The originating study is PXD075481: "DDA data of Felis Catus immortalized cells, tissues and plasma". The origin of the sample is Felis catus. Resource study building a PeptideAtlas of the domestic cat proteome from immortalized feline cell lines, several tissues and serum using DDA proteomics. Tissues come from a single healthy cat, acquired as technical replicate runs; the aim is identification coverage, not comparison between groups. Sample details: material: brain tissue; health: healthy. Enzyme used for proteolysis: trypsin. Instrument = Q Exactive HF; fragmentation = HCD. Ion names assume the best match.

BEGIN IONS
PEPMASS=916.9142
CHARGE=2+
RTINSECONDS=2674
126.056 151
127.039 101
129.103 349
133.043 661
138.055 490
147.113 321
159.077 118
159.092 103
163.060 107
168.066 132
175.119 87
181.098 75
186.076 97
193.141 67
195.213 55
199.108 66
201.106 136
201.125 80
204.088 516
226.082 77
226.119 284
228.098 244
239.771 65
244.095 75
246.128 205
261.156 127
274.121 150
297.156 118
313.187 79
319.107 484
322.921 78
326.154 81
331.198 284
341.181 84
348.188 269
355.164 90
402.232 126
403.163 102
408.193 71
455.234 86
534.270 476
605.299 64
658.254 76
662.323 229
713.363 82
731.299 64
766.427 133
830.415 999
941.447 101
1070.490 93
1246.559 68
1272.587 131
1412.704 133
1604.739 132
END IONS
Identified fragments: 129.103 = y1-H2O | 133.043 = immonium C(cam) | 147.113 = y1 | 159.077 = b2 | 159.092 = immonium W | 226.119 = internal-PAG | 261.156 = y2 | 297.156 = internal-PAGA | 319.107 = b3 | 348.188 = y3 | 355.164 = internal-QEP | 403.163 = internal-C[Carbamidomethyl]LE | 534.270 = y4 | 605.299 = y5 | 658.254 = b6-NH3 | 662.323 = y6 | 830.415 = y8 | 941.447 = y9-H2O | 1070.490 = y10-NH3 | 1272.587 = y12
Best match: SAC[Carbamidomethyl]LENAQEPAGAWSNK
Conf.: 99%
Modifications: carbamidomethylation on C3
Theoretical neutral mass: 1831.8159 Da
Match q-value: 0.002
Protein match: Vigilin (HDLBP, A0ABI7XHM9)
Taxon: Felis catus
Neutral mass: 1831.814 Da
Order taken from the database: S1-A2, L4-E5, N6-E9, P10-A11